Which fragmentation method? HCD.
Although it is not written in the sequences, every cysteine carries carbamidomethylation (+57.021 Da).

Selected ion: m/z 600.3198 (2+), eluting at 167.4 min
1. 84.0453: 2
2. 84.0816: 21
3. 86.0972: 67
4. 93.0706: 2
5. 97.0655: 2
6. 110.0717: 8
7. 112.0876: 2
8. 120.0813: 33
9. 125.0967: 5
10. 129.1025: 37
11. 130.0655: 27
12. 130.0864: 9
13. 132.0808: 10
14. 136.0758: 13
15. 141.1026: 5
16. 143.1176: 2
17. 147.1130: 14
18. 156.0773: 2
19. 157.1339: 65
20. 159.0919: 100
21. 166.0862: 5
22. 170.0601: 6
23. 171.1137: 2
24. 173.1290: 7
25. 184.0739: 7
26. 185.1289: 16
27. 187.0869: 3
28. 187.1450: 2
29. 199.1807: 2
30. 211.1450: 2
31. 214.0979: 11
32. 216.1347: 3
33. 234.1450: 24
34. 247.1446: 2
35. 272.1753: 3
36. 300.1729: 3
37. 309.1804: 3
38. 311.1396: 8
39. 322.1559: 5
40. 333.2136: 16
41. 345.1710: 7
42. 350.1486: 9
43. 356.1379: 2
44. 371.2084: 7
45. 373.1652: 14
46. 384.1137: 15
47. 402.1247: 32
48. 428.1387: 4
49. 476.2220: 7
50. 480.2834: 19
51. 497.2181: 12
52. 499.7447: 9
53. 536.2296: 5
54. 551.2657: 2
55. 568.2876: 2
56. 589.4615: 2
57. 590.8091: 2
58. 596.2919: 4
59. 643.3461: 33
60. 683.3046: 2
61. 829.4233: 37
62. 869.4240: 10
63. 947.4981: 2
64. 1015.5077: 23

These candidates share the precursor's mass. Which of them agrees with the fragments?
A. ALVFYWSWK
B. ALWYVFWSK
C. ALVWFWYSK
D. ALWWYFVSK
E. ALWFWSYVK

Selected: D, ALWWYFVSK. Count of matched b and y ions: 3 for A, 6 for B, 4 for C, 9 for D and 5 for E.

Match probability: 99%
Annotation: 147.11 (y1), 234.15 (y2), 333.21 (y3), 480.28 (y4), 643.35 (y5), 829.42 (y6), 1015.51 (y7), 185.13 (b2), 371.21 (b3), 129.10 (y1-H2O), 130.09 (y1-NH3), 216.13 (y2-H2O), 499.74 (y7-NH3²⁺), 157.13 (a2), 247.14 (internal FV), 272.18 (internal LW-CO), 300.17 (internal LW), 311.14 (internal YF), 322.16 (internal WY-CO), 345.17 (internal WW-CO), 350.15 (internal WY), 373.17 (internal WW), 497.22 (internal WYF), 536.23 (internal WWY), 596.29 (internal WYFV), 84.08 (K-NH3 immonium), 86.10 (L/I immonium), 120.08 (F immonium), 136.08 (Y immonium), 159.09 (W immonium)